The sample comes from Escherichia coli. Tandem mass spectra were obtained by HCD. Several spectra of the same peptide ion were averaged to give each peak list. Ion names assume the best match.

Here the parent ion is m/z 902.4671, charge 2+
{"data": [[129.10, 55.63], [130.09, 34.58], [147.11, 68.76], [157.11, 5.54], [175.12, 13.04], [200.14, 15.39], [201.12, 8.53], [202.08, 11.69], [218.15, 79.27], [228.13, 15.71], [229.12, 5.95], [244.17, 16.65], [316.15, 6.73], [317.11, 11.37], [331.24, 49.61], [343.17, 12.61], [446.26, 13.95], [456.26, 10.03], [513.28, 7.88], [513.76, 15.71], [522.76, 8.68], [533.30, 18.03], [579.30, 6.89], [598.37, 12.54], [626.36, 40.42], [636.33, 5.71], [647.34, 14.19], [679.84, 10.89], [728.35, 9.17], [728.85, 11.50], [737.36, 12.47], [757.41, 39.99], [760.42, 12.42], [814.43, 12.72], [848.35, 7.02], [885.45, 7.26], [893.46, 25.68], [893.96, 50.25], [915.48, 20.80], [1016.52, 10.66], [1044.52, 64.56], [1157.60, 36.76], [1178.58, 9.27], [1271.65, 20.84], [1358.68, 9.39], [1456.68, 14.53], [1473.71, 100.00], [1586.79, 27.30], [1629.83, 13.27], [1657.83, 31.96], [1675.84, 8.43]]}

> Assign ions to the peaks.
y1+ +K = 147.11, y2+ +A = 218.15, y3+ +L = 331.24, y4+ +D = 446.26, y5+ +S = 533.30, y6+ +N = 647.34, y7+ +L = 760.42, y11+ = 1178.58, b3+ +RGE = 343.17, b4+ +L = 456.26, b5+ +G = 513.28, b6+ +I = 626.36, b7+ +M = 757.41, b8+ +G = 814.43, b9+ +T = 915.48, b10+ +E = 1044.52, b10++ = 522.76, b11+ +L = 1157.60, b11++ = 579.30, b12+ +N = 1271.65, b12++ = 636.33, b13+ +S = 1358.68, b13++ = 679.84, b14+ +D = 1473.71, b14++ = 737.36, b15+ +L = 1586.79, b16+ +A = 1657.83, y1-H2O+ = 129.10, y1-NH3+ = 130.09, y2-H2O+ = 200.14, y2-NH3+ = 201.12, y16-H2O+ = 1629.83, b10-H2O++ = 513.76, b14-NH3+ = 1456.68, b14-H2O++ = 728.35, b14-NH3++ = 728.85, a6+ = 598.37, a10+ = 1016.52, precursor-H2O++ = 893.46, precursor-NH3++ = 893.96, internal NS = 202.08, internal LN = 228.13, internal DL = 229.12, internal SDL = 316.15, internal NSD = 317.11

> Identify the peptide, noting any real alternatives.
1. RGELGIMGTELNSDLAK (99%)

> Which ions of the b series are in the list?
b3, b4, b5, b6, b7, b8, b9, b10, b11, b12, b13, b14, b15 and b16.

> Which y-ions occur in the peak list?
y1, y2, y3, y4, y5, y6, y7 and y11.